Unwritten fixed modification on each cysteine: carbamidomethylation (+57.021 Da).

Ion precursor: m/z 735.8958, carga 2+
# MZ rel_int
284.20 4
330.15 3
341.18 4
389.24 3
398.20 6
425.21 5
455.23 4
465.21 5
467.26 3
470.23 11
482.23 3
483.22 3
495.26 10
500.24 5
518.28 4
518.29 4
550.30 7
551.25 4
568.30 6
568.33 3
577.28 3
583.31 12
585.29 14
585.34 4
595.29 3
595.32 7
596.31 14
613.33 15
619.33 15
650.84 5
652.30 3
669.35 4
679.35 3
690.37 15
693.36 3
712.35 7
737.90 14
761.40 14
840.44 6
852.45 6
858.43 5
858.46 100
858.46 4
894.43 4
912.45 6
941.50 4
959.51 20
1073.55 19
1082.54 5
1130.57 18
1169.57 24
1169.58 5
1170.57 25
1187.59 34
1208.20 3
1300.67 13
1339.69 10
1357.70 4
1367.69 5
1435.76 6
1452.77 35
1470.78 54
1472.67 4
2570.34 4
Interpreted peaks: b3+ (284.20), int PTAA (341.18), y3+ (389.24), int PTAAE (470.23), b6-NH3+ (495.26), y4+ (518.28), int PTAAEI (583.31), y12-H2O++ (585.29), a7+ (585.34), b7-H2O+ (595.32), b7-NH3+ (596.31), b7+ (613.33), y13++ (650.84), y14++ (679.35), b8-NH3+ (693.36), y7+ (761.40), y8-H2O+ (840.44), y8+ (858.46), y9-H2O+ (941.50), y9+ (959.51), y10+ (1073.55), b12+ (1082.54), y11+ (1130.57), y12-H2O+ (1169.58), y12-NH3+ (1170.57), y12+ (1187.59), y13+ (1300.67), y14-H2O+ (1339.69), y14+ (1357.70), p+ (1470.78)
Top hit: IGIGGNTPTAAEIEK - 0.99
Modified residues: none | Elemental formula: C63H107N17O23 | Theoretical neutral mass: 1469.7726 Da | Intensity explained: 66% | Bonds covered: 10 of 14 | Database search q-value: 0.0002 | Stretches of unproven order: T9-A11, I13-K15

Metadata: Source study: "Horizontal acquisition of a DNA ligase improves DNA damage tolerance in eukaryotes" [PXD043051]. The sample was prepared from Adineta vaga. Recorded for this sample: material: whole animal soluble protein extract. Enzymatic digestion was performed using trypsin. MS instrument: timsTOF Pro.